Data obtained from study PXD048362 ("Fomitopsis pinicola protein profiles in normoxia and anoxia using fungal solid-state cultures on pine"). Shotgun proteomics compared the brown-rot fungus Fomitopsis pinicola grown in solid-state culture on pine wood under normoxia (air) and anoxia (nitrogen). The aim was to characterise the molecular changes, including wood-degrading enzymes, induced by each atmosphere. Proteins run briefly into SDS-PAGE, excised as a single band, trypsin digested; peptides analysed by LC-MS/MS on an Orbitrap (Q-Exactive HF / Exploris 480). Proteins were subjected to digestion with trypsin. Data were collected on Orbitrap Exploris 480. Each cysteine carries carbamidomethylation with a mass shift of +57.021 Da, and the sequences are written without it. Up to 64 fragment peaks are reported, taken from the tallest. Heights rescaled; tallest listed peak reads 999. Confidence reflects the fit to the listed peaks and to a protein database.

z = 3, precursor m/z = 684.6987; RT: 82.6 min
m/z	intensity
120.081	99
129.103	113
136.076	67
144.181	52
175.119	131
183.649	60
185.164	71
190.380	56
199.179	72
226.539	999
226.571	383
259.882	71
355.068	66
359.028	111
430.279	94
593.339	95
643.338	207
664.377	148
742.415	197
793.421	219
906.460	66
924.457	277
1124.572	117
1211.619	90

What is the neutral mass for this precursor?
Take the m/z, subtract 1.00728, multiply what remains by 3, and you get 2051.074 Da.

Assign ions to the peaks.
175.119 (y1+ +R) | 430.279 (y4+ +GVV) | 593.339 (y5+ +Y) | 664.377 (y6+ +A) | 793.421 (y7+ +E) | 924.457 (y8+ +M) | 1124.572 (y10+ +TV) | 1211.619 (y11+ +S) | 643.338 (b6+) | 742.415 (b7+ +V) | 906.460 (y8-H2O+) | 136.076 (immonium Y)

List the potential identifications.
- NKTDAIVVSTVMEAYGVVR: 99%